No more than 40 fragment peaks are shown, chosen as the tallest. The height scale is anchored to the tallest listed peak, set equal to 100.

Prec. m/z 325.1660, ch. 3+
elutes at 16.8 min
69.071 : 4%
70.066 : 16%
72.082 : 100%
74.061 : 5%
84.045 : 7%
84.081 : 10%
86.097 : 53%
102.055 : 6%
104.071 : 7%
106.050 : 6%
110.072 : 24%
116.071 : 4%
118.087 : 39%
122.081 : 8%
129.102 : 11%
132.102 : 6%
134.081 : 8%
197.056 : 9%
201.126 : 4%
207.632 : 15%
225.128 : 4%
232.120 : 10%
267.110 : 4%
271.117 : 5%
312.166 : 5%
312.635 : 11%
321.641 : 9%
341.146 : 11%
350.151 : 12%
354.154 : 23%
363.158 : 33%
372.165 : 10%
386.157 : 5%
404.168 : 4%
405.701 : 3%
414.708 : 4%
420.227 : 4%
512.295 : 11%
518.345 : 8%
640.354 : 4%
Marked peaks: 118.09 -> y1 +V, 267.11 -> b2 +HE, 404.17 -> b3 +H, 271.12 -> b4(2+) +H, 321.64 -> b5(2+) +T, 372.17 -> b6(2+) +T, 386.16 -> b3-18, 312.64 -> b5-18(2+), 363.16 -> b6-18(2+), 72.08 -> V immonium, 74.06 -> T immonium, 84.05 -> E-18 immonium, 86.10 -> L/I immonium, 102.06 -> E immonium, 110.07 -> H immonium
Best candidate: HEHHTTIV 0.99
Modified residues: none; Elemental formula: C42H64N14O13; Calculated mass: 972.4777 Da; Explained intensity: 60%; Bond coverage: 6 of 7; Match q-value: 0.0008

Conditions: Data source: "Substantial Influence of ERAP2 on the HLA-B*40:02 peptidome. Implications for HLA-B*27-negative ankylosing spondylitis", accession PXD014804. The sample is from Homo sapiens. Sample conditions: strain: HMy2.C1R transfected with HLA-B*40:02; material: B lymphoblastoid cells; extract: HLA class I-bound peptides (W6/32 immunoaffinity, acid elution). No protease was used to prepare these peptides. Which instrument and fragmentation? Q Exactive and HCD.